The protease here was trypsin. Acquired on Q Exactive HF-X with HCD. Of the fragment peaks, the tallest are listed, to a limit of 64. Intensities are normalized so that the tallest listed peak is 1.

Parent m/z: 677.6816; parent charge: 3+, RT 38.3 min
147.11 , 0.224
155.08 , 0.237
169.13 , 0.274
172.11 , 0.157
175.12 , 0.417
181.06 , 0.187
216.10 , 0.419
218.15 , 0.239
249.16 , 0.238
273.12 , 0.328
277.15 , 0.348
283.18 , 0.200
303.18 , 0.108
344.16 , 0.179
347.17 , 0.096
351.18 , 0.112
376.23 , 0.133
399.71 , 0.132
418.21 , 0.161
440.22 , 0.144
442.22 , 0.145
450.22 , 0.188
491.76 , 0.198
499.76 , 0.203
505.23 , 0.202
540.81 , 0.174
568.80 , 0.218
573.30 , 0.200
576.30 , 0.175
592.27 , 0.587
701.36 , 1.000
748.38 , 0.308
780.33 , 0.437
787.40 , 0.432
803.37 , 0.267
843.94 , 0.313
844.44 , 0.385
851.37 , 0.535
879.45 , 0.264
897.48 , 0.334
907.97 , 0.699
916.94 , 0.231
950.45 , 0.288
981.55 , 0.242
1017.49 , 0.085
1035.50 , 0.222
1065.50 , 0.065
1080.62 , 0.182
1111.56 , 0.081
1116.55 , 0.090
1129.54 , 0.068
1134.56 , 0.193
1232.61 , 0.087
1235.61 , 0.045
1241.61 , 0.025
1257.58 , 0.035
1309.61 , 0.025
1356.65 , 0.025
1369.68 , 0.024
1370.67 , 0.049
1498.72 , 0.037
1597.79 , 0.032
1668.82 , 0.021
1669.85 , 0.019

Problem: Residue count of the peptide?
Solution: A total of 19 residues.

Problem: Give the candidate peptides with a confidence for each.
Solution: RSLSEQPVVDTATATEQAK
P(correct): 99%
Other possibilities: -

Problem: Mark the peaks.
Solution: 701.36 = b6; 897.48 = b8; 748.38 = y7; 218.15 = y2; 147.11 = y1; 1035.50 = y10; 573.30 = b5; 1134.56 = y11; 576.30 = y5; 399.71 = b7++; 351.18 = b6++; 1116.55 = y11-H2O; 1017.49 = y10-H2O; 1111.56 = b10; 1668.82 = b16-NH3